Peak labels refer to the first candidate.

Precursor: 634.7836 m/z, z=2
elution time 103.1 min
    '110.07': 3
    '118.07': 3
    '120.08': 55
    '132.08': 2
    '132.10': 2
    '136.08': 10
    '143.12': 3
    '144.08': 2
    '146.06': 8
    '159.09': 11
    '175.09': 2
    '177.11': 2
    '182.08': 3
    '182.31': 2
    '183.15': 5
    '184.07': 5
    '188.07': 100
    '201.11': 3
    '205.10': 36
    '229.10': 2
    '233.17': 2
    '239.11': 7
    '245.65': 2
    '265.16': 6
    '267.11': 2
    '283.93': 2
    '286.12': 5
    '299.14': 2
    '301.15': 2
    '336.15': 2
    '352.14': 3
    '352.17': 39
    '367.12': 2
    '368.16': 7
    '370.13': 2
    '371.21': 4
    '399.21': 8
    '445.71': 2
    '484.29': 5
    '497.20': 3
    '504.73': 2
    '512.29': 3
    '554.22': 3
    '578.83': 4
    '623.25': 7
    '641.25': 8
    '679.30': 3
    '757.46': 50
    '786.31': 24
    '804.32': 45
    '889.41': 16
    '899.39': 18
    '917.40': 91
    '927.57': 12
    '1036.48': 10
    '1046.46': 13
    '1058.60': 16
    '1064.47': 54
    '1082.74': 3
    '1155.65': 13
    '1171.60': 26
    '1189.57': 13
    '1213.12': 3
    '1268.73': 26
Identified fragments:
205.10,y1
352.17,y2
239.11,b2
368.16,b3
497.20,b4
554.22,b5
641.25,b6
804.32,b7
917.40,b8
1064.47,b9
623.25,b6-H2O
786.31,b7-H2O
899.39,b8-H2O
1046.46,b9-H2O
889.41,a8
1036.48,a9
267.11,int(HE)
110.07,imm. H
120.08,imm. F
136.08,imm. Y
159.09,imm. W
Candidates, best first:
- THEEGSYLFW [99%]
Mods: none
Chemical formula: C60H77N13O18
Mass error: +1.3 ppm
Share of listed intensity explained: 56%
Protein: Golgi resident protein GCP60 (ACBD3, Q9H3P7)
Location: 409-418

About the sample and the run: Origin (species): Homo sapiens. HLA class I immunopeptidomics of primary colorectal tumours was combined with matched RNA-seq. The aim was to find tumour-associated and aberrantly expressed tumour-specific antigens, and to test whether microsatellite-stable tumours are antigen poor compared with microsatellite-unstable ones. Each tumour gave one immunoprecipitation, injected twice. Sample details: material: primary tumor tissue (colon); clinical group: colorectal adenocarcinoma; extract: HLA class I peptides (W6/32 immunoprecipitation). No protease digestion was performed before the peptides were measured. Instrument used: Orbitrap Ascend.